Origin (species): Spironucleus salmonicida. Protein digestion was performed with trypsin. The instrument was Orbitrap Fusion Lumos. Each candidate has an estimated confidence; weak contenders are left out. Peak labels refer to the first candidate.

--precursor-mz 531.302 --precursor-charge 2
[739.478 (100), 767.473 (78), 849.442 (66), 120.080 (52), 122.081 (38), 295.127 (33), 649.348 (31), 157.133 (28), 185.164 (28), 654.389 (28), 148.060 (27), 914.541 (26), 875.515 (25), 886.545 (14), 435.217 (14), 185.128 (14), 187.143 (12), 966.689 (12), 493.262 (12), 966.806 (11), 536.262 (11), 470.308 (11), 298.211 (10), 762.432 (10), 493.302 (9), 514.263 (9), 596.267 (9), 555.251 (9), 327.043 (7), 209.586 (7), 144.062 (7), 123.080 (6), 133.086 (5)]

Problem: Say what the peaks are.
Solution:
a7	739.478
b7	767.473
y7	849.442
Imm-F	120.080
y2	295.127
a2	185.164
b6	654.389
y1	148.060
b8	914.541
a8	886.545
b4	470.308

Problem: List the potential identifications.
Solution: VLTRPSIFE
ID confidence: near certain, 99%
Runners-up: none in contention

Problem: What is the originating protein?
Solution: Uncharacterized protein (SS50377_18336, V6LMT2), residues 372 to 380 (shared; other genes: 1).

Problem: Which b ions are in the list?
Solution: b4, b6, b7 and b8.

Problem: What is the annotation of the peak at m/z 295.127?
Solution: The peak at m/z 295.127 belongs to y2, i.e. the last 2 residues (FE), charge 1+.

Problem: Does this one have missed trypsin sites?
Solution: None.